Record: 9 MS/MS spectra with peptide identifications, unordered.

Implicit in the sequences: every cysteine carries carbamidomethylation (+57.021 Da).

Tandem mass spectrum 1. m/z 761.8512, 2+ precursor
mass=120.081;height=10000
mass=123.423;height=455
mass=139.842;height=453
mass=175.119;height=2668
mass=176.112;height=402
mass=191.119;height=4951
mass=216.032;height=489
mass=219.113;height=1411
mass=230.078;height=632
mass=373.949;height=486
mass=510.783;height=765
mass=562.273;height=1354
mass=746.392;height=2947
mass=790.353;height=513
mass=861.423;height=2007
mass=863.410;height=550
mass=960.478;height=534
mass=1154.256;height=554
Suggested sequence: AFDNDVDALCNLR (high)
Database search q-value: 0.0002; Residues the ladder does not order: A1-F2, D3-D5, A8-L9, C10-L12
Peak assignments:
120.08 → imm(F)
175.12 → y1
191.12 → a2
219.11 → b2
230.08 → int. DN
562.27 → y4
746.39 → y6
861.42 → y7
960.48 → y8

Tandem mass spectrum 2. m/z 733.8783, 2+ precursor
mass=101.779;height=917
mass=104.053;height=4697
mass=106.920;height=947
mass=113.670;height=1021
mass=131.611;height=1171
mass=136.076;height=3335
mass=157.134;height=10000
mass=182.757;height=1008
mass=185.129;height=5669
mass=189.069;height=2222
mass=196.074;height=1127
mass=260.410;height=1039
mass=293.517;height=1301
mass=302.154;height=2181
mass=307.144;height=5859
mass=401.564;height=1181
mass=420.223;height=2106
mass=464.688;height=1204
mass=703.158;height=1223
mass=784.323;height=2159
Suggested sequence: ALMGLYNGQVLCK (fairly high)
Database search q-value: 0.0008; Residues the ladder does not order: A1-L2, M3-V10, C12-K13
Peak assignments:
104.05 → imm(M)
136.08 → imm(Y)
157.13 → a2
185.13 → b2
189.07 → int. MG
302.15 → int. LMG
307.14 → y2
420.22 → y3

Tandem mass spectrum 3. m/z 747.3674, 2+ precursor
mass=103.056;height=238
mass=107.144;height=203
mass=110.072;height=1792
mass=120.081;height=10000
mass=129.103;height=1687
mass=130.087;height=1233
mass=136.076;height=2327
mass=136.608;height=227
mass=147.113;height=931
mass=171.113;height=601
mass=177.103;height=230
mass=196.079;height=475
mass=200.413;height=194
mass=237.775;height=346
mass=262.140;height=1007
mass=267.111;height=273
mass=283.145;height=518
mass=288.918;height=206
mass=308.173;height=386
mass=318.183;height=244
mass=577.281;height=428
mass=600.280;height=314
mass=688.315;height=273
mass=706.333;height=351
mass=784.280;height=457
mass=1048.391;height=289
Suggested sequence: LGFYGLHESDLDK (high)
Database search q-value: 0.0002; Residues the ladder does not order: L1-G2, Y4-H7, S9-L11
Peak assignments:
110.07 → imm(H)
120.08 → imm(F)
129.10 → y1-H2O
130.09 → y1-NH3
136.08 → imm(Y)
147.11 → y1
171.11 → b2
262.14 → y2
267.11 → int. HE
308.17 → int. GLH
318.18 → b3
577.28 → y5
688.32 → y6-H2O
706.33 → y6

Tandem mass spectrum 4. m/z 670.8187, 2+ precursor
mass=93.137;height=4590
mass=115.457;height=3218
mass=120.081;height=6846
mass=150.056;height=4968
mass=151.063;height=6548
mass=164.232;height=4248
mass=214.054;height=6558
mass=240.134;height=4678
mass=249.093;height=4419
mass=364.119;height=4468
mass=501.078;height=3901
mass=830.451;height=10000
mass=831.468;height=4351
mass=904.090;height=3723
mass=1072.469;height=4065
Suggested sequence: TM(ox)DFPTPAAAFR (fairly high)
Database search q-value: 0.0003; Residues the ladder does not order: T1-M2, P5-R12
Peak assignments:
120.08 → imm(F)
240.13 → int. PAA
249.09 → b2
364.12 → b3
830.45 → y8

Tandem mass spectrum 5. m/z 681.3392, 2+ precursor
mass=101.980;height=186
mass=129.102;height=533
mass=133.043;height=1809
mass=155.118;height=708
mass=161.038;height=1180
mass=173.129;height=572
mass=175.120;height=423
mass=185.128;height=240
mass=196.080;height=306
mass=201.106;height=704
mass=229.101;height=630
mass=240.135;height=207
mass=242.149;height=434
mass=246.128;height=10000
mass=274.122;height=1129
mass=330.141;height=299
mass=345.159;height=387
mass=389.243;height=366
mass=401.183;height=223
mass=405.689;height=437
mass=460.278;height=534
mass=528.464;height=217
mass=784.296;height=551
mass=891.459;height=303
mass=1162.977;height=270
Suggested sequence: CIASNQVEALEK (fairly high)
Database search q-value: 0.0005; Residues the ladder does not order: C1-I2, S4-E8, L10-K12
Peak assignments:
129.10 → y1-H2O
133.04 → a1
185.13 → int. IA
246.13 → a2
274.12 → b2
330.14 → int. SNQ
345.16 → b3
389.24 → y3
460.28 → y4

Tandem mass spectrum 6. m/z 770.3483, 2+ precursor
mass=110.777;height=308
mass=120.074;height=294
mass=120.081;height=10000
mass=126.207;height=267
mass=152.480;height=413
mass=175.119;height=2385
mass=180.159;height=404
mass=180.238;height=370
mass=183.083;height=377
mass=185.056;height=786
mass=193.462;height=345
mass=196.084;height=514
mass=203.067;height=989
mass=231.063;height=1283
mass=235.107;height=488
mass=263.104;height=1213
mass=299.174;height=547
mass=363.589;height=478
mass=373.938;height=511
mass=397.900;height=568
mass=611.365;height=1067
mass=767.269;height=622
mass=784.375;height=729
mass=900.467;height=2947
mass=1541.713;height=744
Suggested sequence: DDFDFGTMSHVIR (fairly high)
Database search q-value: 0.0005; Residues the ladder does not order: F3-F5, G6-M8, S9-I12
Peak assignments:
120.08 → imm(F)
175.12 → y1
203.07 → a2
231.06 → b2
235.11 → int. DF-CO
263.10 → int. DF
611.37 → y5
900.47 → y8

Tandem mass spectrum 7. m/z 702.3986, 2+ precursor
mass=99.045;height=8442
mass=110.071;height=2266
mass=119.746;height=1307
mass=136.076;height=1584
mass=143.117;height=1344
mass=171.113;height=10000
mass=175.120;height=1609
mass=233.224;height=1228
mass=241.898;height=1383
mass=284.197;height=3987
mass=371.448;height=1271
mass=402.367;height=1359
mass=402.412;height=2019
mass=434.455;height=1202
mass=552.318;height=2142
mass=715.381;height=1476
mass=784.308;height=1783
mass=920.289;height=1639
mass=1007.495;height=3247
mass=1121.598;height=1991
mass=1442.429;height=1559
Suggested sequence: VALIGSPVDLTYR (fairly high)
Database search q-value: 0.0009; Residues the ladder does not order: V1-A2, I4-D9, L10-Y12
Peak assignments:
136.08 → imm(Y)
143.12 → a2
171.11 → b2
175.12 → y1
284.20 → b3
552.32 → y4

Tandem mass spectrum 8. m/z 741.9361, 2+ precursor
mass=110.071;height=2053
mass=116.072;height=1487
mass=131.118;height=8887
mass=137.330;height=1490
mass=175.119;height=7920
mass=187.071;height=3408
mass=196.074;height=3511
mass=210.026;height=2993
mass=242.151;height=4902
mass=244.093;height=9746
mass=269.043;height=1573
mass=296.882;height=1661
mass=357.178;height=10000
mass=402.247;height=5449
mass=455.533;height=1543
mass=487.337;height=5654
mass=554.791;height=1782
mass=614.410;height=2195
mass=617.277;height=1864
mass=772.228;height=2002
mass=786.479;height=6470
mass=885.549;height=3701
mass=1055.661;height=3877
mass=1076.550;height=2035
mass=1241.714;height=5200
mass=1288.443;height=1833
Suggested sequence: IQDAGLVLADALRK (fairly high)
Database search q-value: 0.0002; Residues the ladder does not order: I1-Q2, G5-L6, L8-D10, A11-K14
Peak assignments:
242.15 → b2
244.09 → int. DAG
357.18 → b3
487.34 → y4
786.48 → y7
885.55 → y8
1055.66 → y10
1241.71 → y12

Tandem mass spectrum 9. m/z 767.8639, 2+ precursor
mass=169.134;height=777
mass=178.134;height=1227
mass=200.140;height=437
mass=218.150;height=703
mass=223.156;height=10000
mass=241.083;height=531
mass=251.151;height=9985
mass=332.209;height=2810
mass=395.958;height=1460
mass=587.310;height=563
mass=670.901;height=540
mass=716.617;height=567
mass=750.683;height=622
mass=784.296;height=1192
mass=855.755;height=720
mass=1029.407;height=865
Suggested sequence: HLVGVCYTEEEAK (fairly high)
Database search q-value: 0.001; Residues the ladder does not order: H1-L2, V3-V5, C6-E11, A12-K13
Peak assignments:
200.14 → y2-H2O
218.15 → y2
223.16 → a2
251.15 → b2
332.21 → b3-H2O
1029.41 → y8

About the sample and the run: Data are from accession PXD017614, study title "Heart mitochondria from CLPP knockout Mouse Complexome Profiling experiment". The sample originates from Mus musculus. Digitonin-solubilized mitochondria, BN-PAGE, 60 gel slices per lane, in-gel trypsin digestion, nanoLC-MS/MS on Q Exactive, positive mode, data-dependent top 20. Proteolysis was carried out with trypsin. The measurements were made on Q Exactive. The software merged each recognised isotope cluster into one peak at charge 1.